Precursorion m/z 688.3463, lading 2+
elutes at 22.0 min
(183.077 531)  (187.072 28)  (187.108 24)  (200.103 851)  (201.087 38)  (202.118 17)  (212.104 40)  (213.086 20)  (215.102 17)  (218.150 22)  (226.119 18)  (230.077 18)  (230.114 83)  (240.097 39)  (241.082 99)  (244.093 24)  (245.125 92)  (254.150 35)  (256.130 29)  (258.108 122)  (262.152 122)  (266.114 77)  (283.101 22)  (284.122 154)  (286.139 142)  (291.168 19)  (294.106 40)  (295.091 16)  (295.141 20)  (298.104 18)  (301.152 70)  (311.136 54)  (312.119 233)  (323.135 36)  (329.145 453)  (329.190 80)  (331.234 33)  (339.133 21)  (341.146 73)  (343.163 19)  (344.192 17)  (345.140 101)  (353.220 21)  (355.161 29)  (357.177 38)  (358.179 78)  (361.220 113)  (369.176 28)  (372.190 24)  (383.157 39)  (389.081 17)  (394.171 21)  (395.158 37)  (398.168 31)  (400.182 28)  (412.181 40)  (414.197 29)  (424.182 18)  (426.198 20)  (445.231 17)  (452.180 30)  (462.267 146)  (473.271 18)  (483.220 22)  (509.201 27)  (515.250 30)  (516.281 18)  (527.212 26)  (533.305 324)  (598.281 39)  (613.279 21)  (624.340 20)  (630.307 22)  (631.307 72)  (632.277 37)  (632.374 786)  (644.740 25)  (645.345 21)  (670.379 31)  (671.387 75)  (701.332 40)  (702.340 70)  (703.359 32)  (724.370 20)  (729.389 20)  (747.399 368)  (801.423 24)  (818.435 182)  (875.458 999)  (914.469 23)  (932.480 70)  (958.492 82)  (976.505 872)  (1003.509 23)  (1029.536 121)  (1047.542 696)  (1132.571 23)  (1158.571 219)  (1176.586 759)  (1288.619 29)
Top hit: AQEATGADVATVSR
Reliability: secure
Formula: C55H94N18O23
Calculated monoisotopic mass: 1374.6739 Da
Precursor mass error: +3.0 ppm
Intensity explained: 81%
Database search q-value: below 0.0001
Organism: Leishmania mexicana
Precursor neutral mass: 1374.678 Da
Residues whose order the peaks leave open: A1-Q2, S13-R14
Assigned peaks:
b2-NH3: 183.077
internal AD: 187.072
internal VS: 187.108
b2: 200.103
internal EA: 201.087
internal ATG-H2O: 212.104
internal DV: 215.102
internal ATG: 230.114
internal QE-H2O: 240.097
internal GAD: 244.093
y2-NH3: 245.125
internal QE: 258.108
y2: 262.152
internal ADV: 286.139
a3: 301.152
b3-H2O: 311.136
b3-NH3: 312.119
b3: 329.145
internal GADV: 343.163
y3-NH3: 344.192
internal TGAD: 345.140
internal ADVA: 357.177
y3: 361.220
a4: 372.190
b4-NH3: 383.157
b4: 400.182
y4: 462.267
b5-H2O: 483.220
y5-NH3: 516.281
y5: 533.305
y6: 632.374
y7-H2O: 729.389
y7: 747.399
y8: 818.435
y9: 875.458
y10-H2O: 958.492
y10: 976.505
y11-H2O: 1029.536
y11: 1047.542
y12-H2O: 1158.571
y12: 1176.586

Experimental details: The sample was prepared from Leishmania mexicana MHOM/GT/2001/U1103. Recorded for this sample: strain: MHOM/GT/2001/U1103 Cas9 T7; material: flagellar skeletons (axonemes) of promastigotes; genotype: parental (Cas9 T7); extract: detergent- and salt-insoluble flagellar skeleton fraction. The peptides result from digestion with trypsin. Acquisition: HCD on Q Exactive.